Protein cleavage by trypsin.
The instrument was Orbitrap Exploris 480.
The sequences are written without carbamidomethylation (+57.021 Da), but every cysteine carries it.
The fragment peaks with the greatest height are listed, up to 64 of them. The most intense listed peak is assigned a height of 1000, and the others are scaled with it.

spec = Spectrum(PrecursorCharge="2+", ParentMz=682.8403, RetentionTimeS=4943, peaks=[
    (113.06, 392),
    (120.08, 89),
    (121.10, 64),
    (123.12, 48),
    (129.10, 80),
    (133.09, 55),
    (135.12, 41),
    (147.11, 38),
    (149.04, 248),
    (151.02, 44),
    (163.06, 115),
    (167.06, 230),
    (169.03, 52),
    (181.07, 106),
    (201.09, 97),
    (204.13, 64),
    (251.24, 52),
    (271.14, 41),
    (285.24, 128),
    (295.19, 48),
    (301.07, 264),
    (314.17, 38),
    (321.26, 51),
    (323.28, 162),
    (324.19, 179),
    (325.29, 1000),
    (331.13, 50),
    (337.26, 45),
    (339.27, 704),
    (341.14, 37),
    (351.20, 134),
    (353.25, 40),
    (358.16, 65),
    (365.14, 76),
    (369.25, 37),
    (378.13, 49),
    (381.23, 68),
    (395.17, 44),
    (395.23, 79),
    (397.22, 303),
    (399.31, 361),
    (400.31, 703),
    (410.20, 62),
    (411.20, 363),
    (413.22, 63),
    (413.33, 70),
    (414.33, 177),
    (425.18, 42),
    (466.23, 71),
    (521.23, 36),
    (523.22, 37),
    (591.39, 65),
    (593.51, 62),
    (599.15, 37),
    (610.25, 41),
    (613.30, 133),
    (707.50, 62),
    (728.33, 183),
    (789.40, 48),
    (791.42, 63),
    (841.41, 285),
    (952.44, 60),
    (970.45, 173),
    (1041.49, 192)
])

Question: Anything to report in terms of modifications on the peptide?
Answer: Yes - cyclisation to pyroglutamate on the N-terminus.

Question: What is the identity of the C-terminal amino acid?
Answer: Lysine, i.e. K.

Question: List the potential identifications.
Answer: [-17.0265]-QVIAELDFDFGK, probability 99%

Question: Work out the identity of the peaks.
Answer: y1 147.11, y2 204.13, y3 351.20, y4 466.23, y5 613.30, y6 728.33, y7 841.41, y8 970.45, y9 1041.49, b3 324.19, b4 395.23, y1-H2O 129.10, y8-H2O 952.44, F immonium 120.08

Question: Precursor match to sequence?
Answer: Calculated m/z: 682.8403; error: 0.0 ppm.

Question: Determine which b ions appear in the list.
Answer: b3 and b4.